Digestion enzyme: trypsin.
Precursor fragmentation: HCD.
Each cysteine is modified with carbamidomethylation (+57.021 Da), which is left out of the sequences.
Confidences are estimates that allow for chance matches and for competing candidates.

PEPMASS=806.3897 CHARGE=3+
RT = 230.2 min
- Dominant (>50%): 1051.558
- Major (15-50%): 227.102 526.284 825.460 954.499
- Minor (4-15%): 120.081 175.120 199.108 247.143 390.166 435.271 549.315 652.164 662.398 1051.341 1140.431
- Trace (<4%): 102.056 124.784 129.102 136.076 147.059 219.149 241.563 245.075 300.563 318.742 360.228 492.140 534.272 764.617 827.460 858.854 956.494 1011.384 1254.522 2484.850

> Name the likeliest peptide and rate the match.
* [Carbamyl]-VFIMDSCDELIPEYLNFIR, 0.99

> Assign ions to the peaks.
- Imm-E, 102.056
- Imm-F, 120.081
- Imm-Y, 136.076
- y1, 175.120
- internal PE-CO, 199.108
- internal PE, 227.102
- internal DE, 245.075
- internal PEY, 390.166
- y3, 435.271
- internal SCDE, 492.140
- y8^2, 526.284
- b4, 534.272
- y4, 549.315
- y5, 662.398
- y6, 825.460
- y7, 954.499
- b8, 1011.384
- y8, 1051.558
- b9, 1140.431

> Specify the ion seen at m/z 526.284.
Assignment for m/z 526.284: y8^2, i.e. the last 8 residues (PEYLNFIR), charge 2+.

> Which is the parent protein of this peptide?
Heat shock protein HSP 90-beta (HSP90AB1, P08238), residues 360 to 378.

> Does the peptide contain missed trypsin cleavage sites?
Zero.

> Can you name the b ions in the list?
b4, b8 and b9.